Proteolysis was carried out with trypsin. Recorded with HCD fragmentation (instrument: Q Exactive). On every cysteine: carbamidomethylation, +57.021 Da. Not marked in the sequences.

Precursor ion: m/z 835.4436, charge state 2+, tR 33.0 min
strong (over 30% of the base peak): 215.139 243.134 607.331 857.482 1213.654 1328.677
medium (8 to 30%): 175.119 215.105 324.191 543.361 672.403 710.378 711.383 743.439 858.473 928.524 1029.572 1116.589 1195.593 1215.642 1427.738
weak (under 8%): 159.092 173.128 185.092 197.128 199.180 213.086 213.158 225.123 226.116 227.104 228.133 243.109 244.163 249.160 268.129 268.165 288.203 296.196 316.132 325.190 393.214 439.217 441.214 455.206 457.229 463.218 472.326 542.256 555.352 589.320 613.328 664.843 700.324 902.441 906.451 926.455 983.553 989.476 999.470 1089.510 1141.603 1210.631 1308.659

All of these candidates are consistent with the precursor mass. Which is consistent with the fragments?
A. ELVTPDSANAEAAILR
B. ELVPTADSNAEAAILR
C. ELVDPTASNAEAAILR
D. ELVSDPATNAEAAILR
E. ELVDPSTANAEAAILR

ELVDPSTANAEAAILR (E). Count the b and y ions that match: 12 for A, 11 for B, 15 for C, 12 for D and 17 for E.

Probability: 0.99
Ion assignments: 175.12: y1 | 185.09: internal-PS | 213.09: internal-DP | 213.16: internal-LV | 215.11: internal-VD | 215.14: a2 | 225.12: b2-H2O | 243.13: b2 | 288.20: y2 | 324.19: b3-H2O | 439.22: b4-H2O | 457.23: b4 | 472.33: y4 | 542.26: internal-PSTANA | 543.36: y5 | 607.33: y12 2+ | 664.84: y13 2+ | 672.40: y6 | 743.44: y7 | 857.48: y8 | 928.52: y9 | 1029.57: y10 | 1116.59: y11 | 1213.65: y12 | 1328.68: y13 | 1427.74: y14